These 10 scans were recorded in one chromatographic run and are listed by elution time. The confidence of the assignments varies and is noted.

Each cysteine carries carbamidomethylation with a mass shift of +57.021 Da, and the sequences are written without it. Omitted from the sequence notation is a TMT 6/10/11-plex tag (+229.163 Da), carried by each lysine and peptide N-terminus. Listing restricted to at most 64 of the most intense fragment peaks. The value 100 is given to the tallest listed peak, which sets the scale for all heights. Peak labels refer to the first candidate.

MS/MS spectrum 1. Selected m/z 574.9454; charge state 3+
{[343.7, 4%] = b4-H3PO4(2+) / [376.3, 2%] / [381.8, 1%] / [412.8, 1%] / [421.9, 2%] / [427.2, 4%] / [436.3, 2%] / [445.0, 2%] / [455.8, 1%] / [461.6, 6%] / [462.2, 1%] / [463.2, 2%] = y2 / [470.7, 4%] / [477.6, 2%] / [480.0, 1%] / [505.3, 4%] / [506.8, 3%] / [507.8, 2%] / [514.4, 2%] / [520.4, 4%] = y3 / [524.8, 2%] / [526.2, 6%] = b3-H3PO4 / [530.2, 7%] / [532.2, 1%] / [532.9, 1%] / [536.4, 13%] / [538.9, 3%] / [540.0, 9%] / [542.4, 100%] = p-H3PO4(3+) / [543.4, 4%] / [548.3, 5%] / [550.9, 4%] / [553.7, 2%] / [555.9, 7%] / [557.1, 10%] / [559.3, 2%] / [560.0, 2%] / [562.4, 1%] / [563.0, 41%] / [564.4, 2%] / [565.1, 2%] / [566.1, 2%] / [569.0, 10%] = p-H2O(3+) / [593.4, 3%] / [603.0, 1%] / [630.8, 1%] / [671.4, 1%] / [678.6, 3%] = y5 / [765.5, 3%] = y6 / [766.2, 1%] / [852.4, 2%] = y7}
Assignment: RAS[+79.9663]CSSSTGGSK
How sure: 0.80
Could also be: RASCS[+79.9663]SSTGGSK - 0.20
These differ only in where the modification sits.
Protein: Glycogen [starch] synthase, muscle (Gys1, Q9Z1E4); Taxon: Mus musculus

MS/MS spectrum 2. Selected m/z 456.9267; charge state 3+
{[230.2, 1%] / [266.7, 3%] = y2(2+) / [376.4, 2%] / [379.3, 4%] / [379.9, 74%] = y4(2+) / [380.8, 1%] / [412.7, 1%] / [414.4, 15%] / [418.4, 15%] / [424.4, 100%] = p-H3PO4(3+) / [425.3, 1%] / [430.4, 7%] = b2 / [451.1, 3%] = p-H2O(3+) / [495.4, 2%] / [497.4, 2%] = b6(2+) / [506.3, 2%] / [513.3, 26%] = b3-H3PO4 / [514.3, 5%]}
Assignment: IST[+79.9663]PERK
How sure: 0.70
Could also be: IS[+79.9663]TPERK - 0.25
These differ only in where the modification sits.
Protein: Microtubule-associated protein 2 (Map2, P20357); Taxon: Mus musculus

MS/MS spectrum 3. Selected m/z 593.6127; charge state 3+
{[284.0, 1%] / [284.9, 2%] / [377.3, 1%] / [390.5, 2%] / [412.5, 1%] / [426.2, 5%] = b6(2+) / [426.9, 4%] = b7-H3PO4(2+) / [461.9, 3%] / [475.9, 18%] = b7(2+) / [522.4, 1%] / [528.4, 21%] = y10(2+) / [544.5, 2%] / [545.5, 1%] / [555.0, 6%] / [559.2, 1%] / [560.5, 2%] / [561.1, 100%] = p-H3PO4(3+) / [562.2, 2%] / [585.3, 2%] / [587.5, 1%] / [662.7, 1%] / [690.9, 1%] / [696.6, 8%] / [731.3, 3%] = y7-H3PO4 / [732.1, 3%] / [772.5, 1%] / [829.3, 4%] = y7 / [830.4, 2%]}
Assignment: RLS[+79.9663]GGAVPSAS[+79.9663]MTR
How sure: 0.35
Could also be: RLS[+79.9663]GGAVPS[+79.9663]ASMTR - 0.30; RLS[+79.9663]GGAVPSASMT[+79.9663]R - 0.20
These differ only in where the modification sits.
Protein: Protein NDRG4 (Ndrg4, Q8BTG7); Taxon: Mus musculus

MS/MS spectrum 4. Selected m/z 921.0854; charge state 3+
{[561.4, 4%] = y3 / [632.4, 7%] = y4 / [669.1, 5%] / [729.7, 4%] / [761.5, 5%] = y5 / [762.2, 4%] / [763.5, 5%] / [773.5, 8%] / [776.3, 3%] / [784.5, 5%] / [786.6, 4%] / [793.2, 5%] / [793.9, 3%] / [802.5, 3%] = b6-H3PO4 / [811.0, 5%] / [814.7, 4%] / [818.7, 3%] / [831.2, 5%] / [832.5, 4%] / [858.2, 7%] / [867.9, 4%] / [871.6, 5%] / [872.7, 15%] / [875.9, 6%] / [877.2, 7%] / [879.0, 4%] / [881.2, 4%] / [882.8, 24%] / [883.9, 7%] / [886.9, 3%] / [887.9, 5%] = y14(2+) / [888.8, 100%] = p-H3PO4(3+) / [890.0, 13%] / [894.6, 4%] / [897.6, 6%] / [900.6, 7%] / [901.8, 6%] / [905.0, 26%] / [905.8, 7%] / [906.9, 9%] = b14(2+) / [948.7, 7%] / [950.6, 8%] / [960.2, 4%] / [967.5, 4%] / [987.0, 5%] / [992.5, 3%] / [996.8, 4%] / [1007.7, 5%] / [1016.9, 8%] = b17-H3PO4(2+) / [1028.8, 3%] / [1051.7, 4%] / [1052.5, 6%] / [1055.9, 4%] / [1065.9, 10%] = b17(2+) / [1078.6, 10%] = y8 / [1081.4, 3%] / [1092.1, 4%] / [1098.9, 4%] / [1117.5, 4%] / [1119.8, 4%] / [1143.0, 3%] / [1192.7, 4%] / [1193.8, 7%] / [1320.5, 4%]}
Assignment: MVS[+79.9663]SEGSTESEHLEGMEAGQK
How sure: 0.30
Could also be: MVSS[+79.9663]EGSTESEHLEGMEAGQK - 0.30; MVSSEGS[+79.9663]TESEHLEGMEAGQK - 0.20; MVSSEGSTES[+79.9663]EHLEGMEAGQK - 0.15
These differ only in where the modification sits.
Protein: Liprin-alpha-2 (Ppfia2, Q8BSS9); Taxon: Mus musculus

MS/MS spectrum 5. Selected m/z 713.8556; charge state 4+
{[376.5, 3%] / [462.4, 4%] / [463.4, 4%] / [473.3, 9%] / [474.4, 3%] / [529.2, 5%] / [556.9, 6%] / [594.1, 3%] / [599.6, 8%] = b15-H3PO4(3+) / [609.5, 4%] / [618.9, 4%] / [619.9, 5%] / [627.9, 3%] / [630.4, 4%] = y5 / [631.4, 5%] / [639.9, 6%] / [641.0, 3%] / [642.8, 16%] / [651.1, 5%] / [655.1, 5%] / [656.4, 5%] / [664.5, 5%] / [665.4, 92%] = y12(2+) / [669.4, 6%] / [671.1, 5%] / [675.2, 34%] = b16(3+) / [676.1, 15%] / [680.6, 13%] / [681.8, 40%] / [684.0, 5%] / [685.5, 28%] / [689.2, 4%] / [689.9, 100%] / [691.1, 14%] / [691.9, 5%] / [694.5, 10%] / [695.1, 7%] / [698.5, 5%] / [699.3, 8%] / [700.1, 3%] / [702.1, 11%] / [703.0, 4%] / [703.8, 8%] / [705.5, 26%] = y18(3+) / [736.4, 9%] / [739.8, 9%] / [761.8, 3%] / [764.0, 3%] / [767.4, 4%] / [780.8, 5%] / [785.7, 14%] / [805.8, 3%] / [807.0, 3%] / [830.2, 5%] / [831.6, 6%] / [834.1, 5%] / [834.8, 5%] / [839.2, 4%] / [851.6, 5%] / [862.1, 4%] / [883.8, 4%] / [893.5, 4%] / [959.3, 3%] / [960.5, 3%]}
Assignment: IPNANVS[+79.9663]GS[+79.9663]HRGSVQELSTIQIR
How sure: 0.30
Could also be: IPNANVSGSHRGS[+79.9663]VQELS[+79.9663]TIQIR - 0.20; IPNANVSGS[+79.9663]HRGS[+79.9663]VQELSTIQIR - 0.20; IPNANVS[+79.9663]GSHRGS[+79.9663]VQELSTIQIR - 0.15
These differ only in where the modification sits.

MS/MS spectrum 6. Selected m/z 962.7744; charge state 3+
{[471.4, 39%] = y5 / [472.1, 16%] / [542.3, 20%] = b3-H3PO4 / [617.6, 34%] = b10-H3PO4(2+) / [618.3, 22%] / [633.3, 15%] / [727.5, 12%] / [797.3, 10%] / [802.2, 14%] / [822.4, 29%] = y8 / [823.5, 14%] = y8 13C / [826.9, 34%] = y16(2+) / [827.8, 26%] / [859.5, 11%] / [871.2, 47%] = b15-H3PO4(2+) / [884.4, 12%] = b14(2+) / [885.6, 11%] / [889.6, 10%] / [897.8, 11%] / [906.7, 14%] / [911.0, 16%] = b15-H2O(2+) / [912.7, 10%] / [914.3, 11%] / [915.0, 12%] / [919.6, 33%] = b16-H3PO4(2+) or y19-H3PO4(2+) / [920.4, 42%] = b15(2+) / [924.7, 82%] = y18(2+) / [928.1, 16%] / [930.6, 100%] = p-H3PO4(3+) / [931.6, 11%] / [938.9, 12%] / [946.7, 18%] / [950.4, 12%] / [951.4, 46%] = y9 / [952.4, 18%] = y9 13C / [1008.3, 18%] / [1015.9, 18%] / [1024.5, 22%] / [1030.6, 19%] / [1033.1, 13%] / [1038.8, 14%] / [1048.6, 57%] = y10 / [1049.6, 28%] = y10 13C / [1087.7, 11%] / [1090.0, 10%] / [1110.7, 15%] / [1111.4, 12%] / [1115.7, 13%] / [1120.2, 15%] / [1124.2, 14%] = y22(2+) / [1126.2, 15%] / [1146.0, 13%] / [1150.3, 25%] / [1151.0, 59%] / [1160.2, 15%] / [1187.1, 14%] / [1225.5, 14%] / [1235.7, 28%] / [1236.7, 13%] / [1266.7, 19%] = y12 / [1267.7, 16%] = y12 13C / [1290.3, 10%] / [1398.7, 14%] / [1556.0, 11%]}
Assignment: SRS[+79.9663]PVDSPVPASMFAPEPSS[+79.9663]PGAAR
How sure: 0.55
Could also be: SRS[+79.9663]PVDSPVPASMFAPEPS[+79.9663]SPGAAR - 0.15; SRSPVDS[+79.9663]PVPASMFAPEPSS[+79.9663]PGAAR - 0.15; S[+79.9663]RSPVDSPVPASMFAPEPSS[+79.9663]PGAAR - 0.05
These differ only in where the modification sits.
Protein: GTP-binding protein 1 (Gtpbp1, O08582); Taxon: Mus musculus

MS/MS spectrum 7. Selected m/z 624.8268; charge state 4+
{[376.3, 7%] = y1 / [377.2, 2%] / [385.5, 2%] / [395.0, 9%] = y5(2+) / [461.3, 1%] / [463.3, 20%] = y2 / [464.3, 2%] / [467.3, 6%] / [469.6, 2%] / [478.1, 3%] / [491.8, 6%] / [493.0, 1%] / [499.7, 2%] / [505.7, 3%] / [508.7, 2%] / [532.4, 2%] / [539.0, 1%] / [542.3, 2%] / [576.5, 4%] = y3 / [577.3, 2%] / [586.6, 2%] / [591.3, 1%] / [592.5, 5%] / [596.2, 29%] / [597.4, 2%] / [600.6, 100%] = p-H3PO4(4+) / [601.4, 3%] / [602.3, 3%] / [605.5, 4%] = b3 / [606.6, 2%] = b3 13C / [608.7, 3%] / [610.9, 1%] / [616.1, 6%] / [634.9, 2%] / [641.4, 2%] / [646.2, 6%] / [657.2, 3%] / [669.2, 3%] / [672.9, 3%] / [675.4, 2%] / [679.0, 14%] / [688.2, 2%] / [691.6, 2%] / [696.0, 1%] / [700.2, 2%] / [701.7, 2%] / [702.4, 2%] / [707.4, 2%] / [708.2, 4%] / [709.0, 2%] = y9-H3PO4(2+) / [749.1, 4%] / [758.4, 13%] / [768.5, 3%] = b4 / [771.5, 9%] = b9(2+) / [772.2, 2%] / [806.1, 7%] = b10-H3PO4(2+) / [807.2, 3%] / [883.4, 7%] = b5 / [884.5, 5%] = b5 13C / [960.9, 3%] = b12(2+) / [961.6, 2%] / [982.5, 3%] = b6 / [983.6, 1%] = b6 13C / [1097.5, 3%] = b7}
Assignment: FDLYDVDSKS[+79.9663]PDLSK
How sure: 0.95
Chemical formula: C101[13C]12H178N20[15N]3O37P; Protein: Copine-5 (Cpne5, Q8JZW4); Taxon: Mus musculus

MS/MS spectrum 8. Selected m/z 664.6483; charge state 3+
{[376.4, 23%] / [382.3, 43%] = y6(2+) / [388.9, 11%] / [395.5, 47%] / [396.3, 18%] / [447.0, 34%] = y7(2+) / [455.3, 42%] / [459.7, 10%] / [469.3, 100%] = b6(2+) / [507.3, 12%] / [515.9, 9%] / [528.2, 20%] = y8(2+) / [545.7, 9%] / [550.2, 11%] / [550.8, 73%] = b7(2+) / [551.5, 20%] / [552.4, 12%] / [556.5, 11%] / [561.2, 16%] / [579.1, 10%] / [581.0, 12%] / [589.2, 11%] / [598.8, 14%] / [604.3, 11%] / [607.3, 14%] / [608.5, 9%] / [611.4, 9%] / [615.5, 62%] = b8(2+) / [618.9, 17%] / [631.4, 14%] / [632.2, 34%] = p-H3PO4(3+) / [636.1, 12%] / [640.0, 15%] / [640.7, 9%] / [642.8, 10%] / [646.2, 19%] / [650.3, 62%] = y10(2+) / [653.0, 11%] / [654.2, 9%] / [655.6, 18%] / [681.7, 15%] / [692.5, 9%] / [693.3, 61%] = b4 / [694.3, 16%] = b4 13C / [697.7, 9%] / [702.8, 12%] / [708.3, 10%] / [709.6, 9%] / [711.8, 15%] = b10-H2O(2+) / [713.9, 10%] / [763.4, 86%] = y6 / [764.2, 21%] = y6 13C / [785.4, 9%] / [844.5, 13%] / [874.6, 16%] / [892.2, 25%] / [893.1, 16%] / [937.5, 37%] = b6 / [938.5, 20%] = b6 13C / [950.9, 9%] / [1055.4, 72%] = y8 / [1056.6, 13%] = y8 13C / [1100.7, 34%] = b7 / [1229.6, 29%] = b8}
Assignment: FAMNPFYEPNS[+79.9663]PIR
How sure: 0.90
Chemical formula: C86[13C]4H132N20[15N]O26PS

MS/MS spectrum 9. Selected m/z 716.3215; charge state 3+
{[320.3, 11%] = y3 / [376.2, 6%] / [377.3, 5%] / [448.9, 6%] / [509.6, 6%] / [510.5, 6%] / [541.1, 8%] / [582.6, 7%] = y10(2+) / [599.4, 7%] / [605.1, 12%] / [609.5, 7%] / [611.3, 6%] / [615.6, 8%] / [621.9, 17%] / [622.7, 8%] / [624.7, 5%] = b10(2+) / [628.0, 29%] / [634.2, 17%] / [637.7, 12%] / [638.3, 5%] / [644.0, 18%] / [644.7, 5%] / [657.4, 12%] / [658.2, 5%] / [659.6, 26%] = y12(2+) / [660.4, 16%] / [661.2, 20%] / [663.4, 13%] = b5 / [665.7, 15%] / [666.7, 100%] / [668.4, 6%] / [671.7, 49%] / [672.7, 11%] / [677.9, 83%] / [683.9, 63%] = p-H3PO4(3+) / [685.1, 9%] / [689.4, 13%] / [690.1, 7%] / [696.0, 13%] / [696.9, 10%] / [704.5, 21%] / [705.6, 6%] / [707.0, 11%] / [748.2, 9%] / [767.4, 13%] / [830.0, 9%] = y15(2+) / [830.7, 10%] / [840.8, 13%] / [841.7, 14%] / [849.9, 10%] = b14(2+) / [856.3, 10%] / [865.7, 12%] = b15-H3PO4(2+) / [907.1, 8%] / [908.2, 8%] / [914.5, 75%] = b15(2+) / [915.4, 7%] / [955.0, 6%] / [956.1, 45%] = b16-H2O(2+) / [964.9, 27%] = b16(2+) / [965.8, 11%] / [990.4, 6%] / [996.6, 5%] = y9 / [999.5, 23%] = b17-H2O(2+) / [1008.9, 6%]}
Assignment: SATSSS[+79.9663]PGS[+79.9663]PIHSLETSL
How sure: 0.75

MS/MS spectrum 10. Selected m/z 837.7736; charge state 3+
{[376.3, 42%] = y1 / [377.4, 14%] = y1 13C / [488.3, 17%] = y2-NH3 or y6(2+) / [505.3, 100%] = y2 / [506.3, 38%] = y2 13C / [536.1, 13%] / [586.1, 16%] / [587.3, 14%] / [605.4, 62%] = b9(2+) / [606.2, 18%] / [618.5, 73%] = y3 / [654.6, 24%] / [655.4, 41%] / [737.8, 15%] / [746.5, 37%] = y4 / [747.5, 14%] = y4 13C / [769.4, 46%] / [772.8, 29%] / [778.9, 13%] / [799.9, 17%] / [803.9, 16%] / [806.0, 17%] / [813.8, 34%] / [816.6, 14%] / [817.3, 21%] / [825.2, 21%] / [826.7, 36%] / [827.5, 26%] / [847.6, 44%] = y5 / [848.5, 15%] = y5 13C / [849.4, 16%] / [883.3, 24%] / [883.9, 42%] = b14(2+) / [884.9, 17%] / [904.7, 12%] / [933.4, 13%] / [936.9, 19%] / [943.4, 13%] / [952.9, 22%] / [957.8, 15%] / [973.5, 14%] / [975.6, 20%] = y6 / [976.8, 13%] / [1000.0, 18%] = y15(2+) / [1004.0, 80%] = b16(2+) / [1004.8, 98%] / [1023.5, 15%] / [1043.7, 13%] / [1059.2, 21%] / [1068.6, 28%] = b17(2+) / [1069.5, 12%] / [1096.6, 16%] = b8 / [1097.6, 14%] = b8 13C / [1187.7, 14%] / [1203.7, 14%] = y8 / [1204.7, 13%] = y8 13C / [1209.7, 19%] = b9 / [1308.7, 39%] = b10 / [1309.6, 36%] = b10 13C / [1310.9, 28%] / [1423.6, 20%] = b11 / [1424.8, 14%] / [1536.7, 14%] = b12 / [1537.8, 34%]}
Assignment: GPETS[+79.9663]SLDLVDIQTQLEK
How sure: 0.40
Could also be: GPETSS[+79.9663]LDLVDIQTQLEK - 0.35; GPET[+79.9663]SSLDLVDIQTQLEK - 0.25
These differ only in where the modification sits.
Protein: PEX5-related protein (Pex5l, D3YYH0); Taxon: Mus musculus

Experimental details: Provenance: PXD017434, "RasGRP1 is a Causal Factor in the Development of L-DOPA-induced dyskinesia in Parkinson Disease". Organism(s): Mus musculus. The sample: material: striatum; treatment: L-DOPA; extract: phosphopeptide enrichment (Fe-NTA). The proteins were cleaved with trypsin. Mass spectrometer: Orbitrap Fusion. Fragmentation method: CID. The fragment scans are low resolution (about ±0.5 m/z).